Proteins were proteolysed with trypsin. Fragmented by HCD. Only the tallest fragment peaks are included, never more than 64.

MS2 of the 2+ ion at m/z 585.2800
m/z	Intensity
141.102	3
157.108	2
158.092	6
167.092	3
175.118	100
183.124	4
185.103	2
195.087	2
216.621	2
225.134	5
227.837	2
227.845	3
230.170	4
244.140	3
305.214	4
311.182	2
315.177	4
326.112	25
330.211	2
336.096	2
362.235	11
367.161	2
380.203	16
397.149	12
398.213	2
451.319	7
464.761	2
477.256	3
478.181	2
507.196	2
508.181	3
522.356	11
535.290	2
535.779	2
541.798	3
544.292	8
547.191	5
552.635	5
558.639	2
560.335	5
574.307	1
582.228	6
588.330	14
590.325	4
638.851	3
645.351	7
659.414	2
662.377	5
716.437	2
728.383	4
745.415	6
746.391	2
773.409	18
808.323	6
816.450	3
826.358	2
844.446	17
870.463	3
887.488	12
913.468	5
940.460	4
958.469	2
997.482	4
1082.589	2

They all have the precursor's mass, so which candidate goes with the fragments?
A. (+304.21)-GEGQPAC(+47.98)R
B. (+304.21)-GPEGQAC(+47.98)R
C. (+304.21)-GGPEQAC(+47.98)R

Answer: B ((+304.21)-GPEGQAC(+47.98)R).

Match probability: 90%
Assignments:
157.11	y1-H2O
158.09	y1-NH3
175.12	y1
305.21	tag ion
326.11	y2
362.24	b1
397.15	y3
507.20	y4-H2O
508.18	y4-NH3
560.34	a3
582.23	y5
588.33	b3
645.35	b4
745.42	a5
773.41	b5
808.32	y7
816.45	a6
844.45	b6